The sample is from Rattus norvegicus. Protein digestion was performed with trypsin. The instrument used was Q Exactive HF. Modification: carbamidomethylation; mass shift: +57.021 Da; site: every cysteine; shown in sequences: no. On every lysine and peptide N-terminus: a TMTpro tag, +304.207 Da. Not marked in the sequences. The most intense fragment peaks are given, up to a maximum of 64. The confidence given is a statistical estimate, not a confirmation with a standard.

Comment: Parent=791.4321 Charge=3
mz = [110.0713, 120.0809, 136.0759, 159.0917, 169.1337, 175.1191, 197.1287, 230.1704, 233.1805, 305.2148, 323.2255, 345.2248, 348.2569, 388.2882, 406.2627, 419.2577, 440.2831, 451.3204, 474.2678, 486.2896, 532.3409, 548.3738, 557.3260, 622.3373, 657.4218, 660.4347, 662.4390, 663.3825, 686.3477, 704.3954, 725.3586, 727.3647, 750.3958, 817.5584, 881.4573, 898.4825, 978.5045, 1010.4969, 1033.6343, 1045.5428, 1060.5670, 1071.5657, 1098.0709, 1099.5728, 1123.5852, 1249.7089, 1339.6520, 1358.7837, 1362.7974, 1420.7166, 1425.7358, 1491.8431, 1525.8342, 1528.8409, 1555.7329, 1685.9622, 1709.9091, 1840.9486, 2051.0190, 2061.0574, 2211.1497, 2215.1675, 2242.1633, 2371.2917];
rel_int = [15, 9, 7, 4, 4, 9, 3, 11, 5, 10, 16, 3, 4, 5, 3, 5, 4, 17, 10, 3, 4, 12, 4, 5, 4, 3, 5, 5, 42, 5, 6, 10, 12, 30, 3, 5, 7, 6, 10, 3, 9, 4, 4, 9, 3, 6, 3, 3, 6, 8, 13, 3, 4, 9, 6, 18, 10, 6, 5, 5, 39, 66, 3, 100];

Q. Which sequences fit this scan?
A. NLMSMELTDTDIRPK, 99%

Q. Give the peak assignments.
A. {"451.3204": "y1", "548.3738": "y2", "817.5584": "y4", "1033.6343": "y6", "1249.7089": "y8", "1362.7974": "y9", "1491.8431": "y10", "1709.9091": "y12", "1840.9486": "y13", "419.2577": "b1", "532.3409": "b2", "663.3825": "b3", "881.4573": "b5", "1010.4969": "b6", "1123.5852": "b7", "1339.6520": "b9", "1555.7329": "b11", "305.2148": "tag ion"}

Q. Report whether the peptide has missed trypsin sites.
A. No.

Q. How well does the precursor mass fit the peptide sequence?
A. m/z (calc) = 791.4318; error = +0.3 ppm.

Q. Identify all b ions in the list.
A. b1, b2, b3, b5, b6, b7, b9 and b11.

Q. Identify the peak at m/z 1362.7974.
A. That peak, m/z 1362.7974, is y9: the last 9 residues (LTDTDIRPK), charge 1+.